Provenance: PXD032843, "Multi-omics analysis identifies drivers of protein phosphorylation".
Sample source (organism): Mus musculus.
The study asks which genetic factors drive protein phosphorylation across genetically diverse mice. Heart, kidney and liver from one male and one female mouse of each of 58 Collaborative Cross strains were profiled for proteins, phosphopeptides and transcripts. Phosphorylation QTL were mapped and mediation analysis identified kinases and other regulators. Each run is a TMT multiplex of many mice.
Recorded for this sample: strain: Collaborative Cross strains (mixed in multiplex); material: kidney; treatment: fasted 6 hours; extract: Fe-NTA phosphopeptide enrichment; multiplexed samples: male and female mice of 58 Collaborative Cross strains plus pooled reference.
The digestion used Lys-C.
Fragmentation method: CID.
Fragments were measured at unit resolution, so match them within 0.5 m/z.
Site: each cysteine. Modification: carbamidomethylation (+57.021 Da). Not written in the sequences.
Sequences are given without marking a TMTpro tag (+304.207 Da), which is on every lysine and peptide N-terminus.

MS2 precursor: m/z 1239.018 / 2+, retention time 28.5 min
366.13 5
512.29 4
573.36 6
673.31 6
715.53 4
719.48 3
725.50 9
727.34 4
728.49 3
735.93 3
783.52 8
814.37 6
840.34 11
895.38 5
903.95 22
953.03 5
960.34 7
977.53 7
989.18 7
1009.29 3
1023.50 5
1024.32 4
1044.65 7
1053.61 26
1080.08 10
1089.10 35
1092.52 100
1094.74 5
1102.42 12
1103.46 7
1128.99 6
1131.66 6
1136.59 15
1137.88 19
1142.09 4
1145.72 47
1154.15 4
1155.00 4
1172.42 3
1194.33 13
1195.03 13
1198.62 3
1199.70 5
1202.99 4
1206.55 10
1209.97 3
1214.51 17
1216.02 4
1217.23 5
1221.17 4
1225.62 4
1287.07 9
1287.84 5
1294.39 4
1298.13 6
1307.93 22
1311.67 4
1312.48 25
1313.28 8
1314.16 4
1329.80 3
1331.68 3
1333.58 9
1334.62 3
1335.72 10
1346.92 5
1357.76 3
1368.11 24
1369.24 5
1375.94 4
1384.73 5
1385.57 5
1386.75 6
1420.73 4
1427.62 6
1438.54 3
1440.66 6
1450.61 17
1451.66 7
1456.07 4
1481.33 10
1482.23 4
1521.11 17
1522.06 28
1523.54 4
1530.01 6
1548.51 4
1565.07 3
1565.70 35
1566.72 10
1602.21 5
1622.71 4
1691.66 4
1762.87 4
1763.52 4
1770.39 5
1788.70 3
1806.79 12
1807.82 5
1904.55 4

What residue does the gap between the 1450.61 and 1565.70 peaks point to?
The observed gap, 115.09, agrees with the residue mass of aspartate (D), 115.03.

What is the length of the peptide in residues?
19 residues in total.

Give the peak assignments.
1385.57  y13
719.48  b3 +REE
977.53  b5 +EE
1092.52  b6 +D
1206.55  b7 +N
1335.72  b8 +E
1450.61  b9 +D
1565.70  b10 +D
1622.71  b11 +G
1102.42  b16++
1137.88  b17++ +A
814.37  y9-H3PO4
1691.66  b12-H3PO4
1806.79  b13-H3PO4
903.95  b13-H3PO4++
1053.61  b16-H3PO4++
1089.10  b17-H3PO4++
1145.72  b18-H3PO4++
1451.66  b9 isotope
1566.72  b10 isotope
1807.82  b13-H3PO4 isotope

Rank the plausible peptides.
REEEEDNEDDGS[+79.9663]DLGEALA
Estimated confidence: confident

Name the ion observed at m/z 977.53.
m/z 977.53 is identified as b5, representing the first 5 residues (REEEE), charge 1+.

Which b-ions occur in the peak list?
b3, b5, b6, b7, b8, b9, b10, b11, b16 and b17.